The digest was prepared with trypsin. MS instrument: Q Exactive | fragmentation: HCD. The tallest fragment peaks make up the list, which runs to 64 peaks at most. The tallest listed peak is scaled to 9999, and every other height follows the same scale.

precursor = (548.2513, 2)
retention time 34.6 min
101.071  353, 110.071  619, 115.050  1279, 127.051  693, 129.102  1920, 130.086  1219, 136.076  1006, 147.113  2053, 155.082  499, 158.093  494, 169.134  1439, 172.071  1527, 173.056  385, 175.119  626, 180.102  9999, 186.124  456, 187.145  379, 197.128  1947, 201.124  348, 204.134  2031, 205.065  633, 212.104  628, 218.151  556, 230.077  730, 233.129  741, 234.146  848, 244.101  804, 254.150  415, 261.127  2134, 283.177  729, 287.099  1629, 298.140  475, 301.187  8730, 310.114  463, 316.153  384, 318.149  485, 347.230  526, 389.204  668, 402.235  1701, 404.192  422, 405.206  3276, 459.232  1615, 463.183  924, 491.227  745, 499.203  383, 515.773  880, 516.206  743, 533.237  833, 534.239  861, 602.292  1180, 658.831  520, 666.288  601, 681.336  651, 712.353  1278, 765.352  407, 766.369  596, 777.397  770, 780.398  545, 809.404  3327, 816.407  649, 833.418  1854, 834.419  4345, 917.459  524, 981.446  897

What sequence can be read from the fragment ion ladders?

The 2+ precursor ion, m/z 548.2513, has neutral mass 1094.488 Da.

In the y series, reading runs from the C-terminus and begins at water plus a proton (19.018):
y1 147.113: +128.095 = K
y2 234.146: +87.033 = S
y3 347.230: +113.084 = L/I
y(n) 712.353: +365.123 = a gap (residues unknown)
y(n) 809.404: +97.051 = P
y(n) 981.446: +172.042 = a gap that fits D + G (order open)
From the last y ion to the whole peptide (MH+): 114.05 = a gap consistent with N, or G + G

b series, reading in from the N-terminus, initial value a proton (1.007):
b(n) 115.050: +114.043 = a gap consistent with N, or G + G
b(n) 172.071: +57.021 = G
b(n) 287.099: +115.028 = D

Sequence with mass gaps: <gap 114.043>GDP<gap 365.123>LSK. L is written for L/I.

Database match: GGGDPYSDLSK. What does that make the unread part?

114.043 Da is GG, whose residues add up to 114.043.
365.123 Da is YSD, whose residues add up to 365.122.
Calculated mass 1094.488 Da; observed 1094.488 Da.

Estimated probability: 0.99
Matched peaks:
115.05	b2
129.10	y1-H2O
130.09	y1-NH3
136.08	Imm-Y
147.11	y1
172.07	b3
230.08	internal GGD
234.15	y2
287.10	b4
298.14	internal SDL-H2O
316.15	internal SDL
347.23	y3
405.21	y7++
463.18	internal DPYS
491.23	y9++
712.35	y6
809.40	y7
981.45	y9